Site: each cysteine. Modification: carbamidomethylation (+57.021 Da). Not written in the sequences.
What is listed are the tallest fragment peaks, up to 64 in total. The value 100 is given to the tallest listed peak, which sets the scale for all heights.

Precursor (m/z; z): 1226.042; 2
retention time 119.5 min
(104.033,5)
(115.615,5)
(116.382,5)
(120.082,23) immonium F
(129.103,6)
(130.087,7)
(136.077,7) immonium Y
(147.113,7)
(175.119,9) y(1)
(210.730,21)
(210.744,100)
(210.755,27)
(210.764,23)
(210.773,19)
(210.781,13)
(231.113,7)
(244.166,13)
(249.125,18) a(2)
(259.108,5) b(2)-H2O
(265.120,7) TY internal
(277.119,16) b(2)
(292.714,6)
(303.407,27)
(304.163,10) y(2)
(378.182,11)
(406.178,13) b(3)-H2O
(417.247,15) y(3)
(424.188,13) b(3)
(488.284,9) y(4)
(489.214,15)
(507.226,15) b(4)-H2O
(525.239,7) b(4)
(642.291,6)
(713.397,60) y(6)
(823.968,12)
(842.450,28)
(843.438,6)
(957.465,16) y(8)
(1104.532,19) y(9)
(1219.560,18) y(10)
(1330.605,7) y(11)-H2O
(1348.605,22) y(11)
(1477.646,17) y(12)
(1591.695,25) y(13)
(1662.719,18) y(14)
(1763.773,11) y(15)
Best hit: EFFTYTANEEDFDEPQALER (prob. 0.99)
Calculated mass: 2450.0550 Da
Share of listed intensity explained: 50%
Cleavages seen: 16 of 19
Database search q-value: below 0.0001
Source protein: RE59605p (TwdlN, Q8IGM9)
Position in protein: 148-167
Taxon: Drosophila melanogaster
Observed mass: 2450.069 Da
Residues whose order the peaks leave open: E1-F2, D13-E14, P15-Q16

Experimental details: Sample from Drosophila melanogaster. Proteins were digested with trypsin. Fragmentation = HCD.